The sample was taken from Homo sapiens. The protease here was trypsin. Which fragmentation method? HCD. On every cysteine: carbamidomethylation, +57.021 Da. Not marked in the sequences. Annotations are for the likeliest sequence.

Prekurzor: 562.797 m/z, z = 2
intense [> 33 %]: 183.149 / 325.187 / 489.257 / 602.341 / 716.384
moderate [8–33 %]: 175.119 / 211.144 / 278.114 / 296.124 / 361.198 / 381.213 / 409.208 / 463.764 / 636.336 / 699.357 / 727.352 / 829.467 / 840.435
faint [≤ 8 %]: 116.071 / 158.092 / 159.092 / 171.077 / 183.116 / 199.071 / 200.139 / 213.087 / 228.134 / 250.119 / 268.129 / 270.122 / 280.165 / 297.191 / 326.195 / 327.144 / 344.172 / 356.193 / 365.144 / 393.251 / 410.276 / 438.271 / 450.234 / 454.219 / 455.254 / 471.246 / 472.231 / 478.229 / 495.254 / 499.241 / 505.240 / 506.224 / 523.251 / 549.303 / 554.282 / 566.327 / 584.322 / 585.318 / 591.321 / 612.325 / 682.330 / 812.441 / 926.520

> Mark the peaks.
{"716.384": "y(5)", "489.257": "y(3)", "183.149": "int(PI-CO)", "602.341": "y(4)", "325.187": "int(PIN)", "296.124": "b(3)", "361.198": "y(2)", "829.467": "y(6)", "381.213": "a(4)", "278.114": "b(3)-H2O", "175.119": "y(1)", "463.764": "y(7)^2", "699.357": "y(5)-NH3", "636.336": "b(6)", "211.144": "int(PI)", "409.208": "b(4)", "344.172": "y(2)-NH3", "523.251": "b(5)", "455.254": "y(7)-NH3^2", "472.231": "y(3)-NH3", "471.246": "y(3)-H2O", "812.441": "y(6)-NH3", "200.139": "int(IN-CO)", "158.092": "y(1)-NH3", "228.134": "int(IN)", "438.271": "int(PINI)", "926.520": "y(7)", "356.193": "int(NIQ)", "268.129": "a(3)", "506.224": "b(5)-NH3", "554.282": "precursor-NH3^2", "495.254": "a(5)", "585.318": "y(4)-NH3", "159.092": "immonium W", "505.240": "b(5)-H2O", "171.077": "a(2)", "199.071": "b(2)", "566.327": "int(PINIQ)"}

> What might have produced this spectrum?
(pyro)-QSPINIQWR
Confidence in the match: 99%
Lower-ranked matches: none

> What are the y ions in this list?
y1, y2, y3, y4, y5, y6 and y7.

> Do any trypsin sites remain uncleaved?
No, none.

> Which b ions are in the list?
b2, b3, b4, b5 and b6.

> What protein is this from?
Carbonic anhydrase 5A, mitochondrial (CA5A, P35218), residues 64 to 72.